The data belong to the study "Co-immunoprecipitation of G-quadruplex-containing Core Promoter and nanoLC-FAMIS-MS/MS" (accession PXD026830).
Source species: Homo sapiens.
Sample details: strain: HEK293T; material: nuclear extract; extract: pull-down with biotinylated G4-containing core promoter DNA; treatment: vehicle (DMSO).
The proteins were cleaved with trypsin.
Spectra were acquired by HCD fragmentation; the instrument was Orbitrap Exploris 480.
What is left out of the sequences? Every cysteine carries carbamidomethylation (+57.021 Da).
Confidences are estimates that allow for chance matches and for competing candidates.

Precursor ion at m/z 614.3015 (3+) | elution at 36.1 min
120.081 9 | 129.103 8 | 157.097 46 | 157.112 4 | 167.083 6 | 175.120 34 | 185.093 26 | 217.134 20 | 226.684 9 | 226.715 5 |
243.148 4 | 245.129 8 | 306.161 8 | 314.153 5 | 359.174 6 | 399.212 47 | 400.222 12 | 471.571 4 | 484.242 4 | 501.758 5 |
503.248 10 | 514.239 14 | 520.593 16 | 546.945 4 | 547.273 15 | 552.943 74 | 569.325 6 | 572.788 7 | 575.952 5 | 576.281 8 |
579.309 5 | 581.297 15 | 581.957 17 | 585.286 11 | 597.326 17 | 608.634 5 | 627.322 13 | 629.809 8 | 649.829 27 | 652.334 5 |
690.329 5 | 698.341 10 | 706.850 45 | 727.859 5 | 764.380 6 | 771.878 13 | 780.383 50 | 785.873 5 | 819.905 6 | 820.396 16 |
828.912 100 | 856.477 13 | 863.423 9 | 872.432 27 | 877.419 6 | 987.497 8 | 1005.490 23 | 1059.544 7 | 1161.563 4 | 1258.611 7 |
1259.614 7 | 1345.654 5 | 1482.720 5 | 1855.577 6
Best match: PSPFNHRPGSHLDSHR (confident)
PTMs: none; Theoretical neutral mass: 1839.8877 Da; Matched intensity: 75%; Backbone bonds with an ion: 12 of 15; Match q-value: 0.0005; Source protein: Drebrin (DBN1, Q16643); Protein's organism: Homo sapiens; Specificity: one end was not made by the enzyme
Fragment annotation: {"y(1)": 175.120, "y(3)": 399.212, "y(4)": 514.239, "y(5)": 627.322, "y(6)": 764.380, "y(9)": 1005.490, "y(9)^2": 503.248, "y(10)^2": 581.297, "y(11)^2": 649.829, "y(12)^2": 706.850, "y(13)^2": 780.383, "y(13)^3": 520.593, "y(14)^2": 828.912, "y(14)^3": 552.943, "y(15)^2": 872.432, "y(15)^3": 581.957, "b(2)": 185.093, "y(10)-NH3^2": 572.788, "y(12)-NH3^2": 698.341, "y(13)-NH3^2": 771.878, "y(14)-H2O^2": 819.905, "y(14)-NH3^2": 820.396, "y(15)-H2O^2": 863.423, "b(2)-H2O": 167.083, "a(2)": 157.097, "prec-NH3^3": 608.634, "PF-CO internal": 217.134, "PF internal": 245.129, "PFN internal": 359.174, "PFNHR internal": 652.334, "imm F": 120.081}